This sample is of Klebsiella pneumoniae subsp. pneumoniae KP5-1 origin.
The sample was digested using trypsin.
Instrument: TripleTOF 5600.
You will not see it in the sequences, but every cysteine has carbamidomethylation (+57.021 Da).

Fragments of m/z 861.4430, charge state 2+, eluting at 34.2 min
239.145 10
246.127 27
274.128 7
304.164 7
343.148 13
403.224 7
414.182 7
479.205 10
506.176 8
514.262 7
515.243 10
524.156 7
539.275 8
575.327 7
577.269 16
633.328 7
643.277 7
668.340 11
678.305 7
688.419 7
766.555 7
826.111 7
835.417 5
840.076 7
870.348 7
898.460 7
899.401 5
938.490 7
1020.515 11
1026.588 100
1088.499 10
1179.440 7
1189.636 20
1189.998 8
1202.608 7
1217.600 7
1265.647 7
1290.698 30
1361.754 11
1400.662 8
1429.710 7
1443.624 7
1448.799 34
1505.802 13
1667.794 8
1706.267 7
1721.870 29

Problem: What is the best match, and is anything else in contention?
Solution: CLSATYPQLLATVER
Certainty: 0.99

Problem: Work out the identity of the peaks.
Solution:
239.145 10 n/a
246.127 27 a2
274.128 7 b2
304.164 7 y2
343.148 13 b3-H2O
403.224 7 y3
414.182 7 b4-H2O
479.205 10 n/a
506.176 8 n/a
514.262 7 n/a
515.243 10 b5-H2O
524.156 7 n/a
539.275 8 n/a
575.327 7 y5
577.269 16 n/a
633.328 7 n/a
643.277 7 n/a
668.340 11 n/a
678.305 7 b6-H2O
688.419 7 y6
766.555 7 n/a
826.111 7 n/a
835.417 5 n/a
840.076 7 n/a
870.348 7 n/a
898.460 7 n/a
899.401 5 n/a
938.490 7 n/a
1020.515 11 n/a
1026.588 100 y9
1088.499 10 n/a
1179.440 7 n/a
1189.636 20 y10
1189.998 8 n/a
1202.608 7 n/a
1217.600 7 n/a
1265.647 7 n/a
1290.698 30 y11
1361.754 11 y12
1400.662 8 n/a
1429.710 7 n/a
1443.624 7 n/a
1448.799 34 y13
1505.802 13 n/a
1667.794 8 n/a
1706.267 7 n/a
1721.870 29 n/a

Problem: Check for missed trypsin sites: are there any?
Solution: There are none.

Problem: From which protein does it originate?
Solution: Uncharacterized protein (GJJ01_25615, A0AAW9UM56), residues 99 to 113.

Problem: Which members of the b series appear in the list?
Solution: b2.